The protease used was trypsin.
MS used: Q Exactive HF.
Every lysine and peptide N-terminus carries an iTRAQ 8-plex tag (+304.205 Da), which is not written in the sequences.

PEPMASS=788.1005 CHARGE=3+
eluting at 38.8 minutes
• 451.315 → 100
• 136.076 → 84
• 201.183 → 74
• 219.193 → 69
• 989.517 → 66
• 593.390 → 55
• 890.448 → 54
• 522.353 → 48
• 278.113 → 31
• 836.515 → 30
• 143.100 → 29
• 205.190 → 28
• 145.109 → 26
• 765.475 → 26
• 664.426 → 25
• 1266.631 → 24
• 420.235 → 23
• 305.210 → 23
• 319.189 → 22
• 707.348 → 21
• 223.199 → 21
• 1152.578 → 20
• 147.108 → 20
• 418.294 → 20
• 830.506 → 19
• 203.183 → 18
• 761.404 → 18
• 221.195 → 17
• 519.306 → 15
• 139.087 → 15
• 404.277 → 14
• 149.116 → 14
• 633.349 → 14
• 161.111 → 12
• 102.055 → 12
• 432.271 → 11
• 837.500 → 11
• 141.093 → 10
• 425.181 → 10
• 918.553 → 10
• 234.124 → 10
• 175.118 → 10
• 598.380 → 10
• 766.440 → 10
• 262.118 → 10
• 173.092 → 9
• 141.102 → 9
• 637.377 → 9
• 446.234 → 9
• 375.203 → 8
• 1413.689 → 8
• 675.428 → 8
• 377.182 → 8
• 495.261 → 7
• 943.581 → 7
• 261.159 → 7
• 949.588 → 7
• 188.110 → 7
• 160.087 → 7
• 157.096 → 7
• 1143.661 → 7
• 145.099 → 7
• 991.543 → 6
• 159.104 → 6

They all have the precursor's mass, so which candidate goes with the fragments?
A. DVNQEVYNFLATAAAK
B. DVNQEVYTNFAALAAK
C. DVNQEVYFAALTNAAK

(A)

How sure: 0.99
Assignments: 451.315 [y1] | 136.076 [immonium Y] | 989.517 [b6] | 593.390 [y3] | 890.448 [b5] | 522.353 [y2] | 278.113 [internal YN] | 836.515 [y6] | 765.475 [y5] | 664.426 [y4] | 1266.631 [b8] | 420.235 [b1] | 305.210 [tag ion] | 1152.578 [b7] | 761.404 [b4] | 519.306 [b2] | 633.349 [b3] | 102.055 [immonium E] | 425.181 [internal YNF] | 234.124 [internal NF-28] | 262.118 [internal NF] | 173.092 [internal AT] | 375.203 [internal NFL] | 1413.689 [b9] | 377.182 [internal VYN] | 261.159 [internal FL] | 949.588 [y7]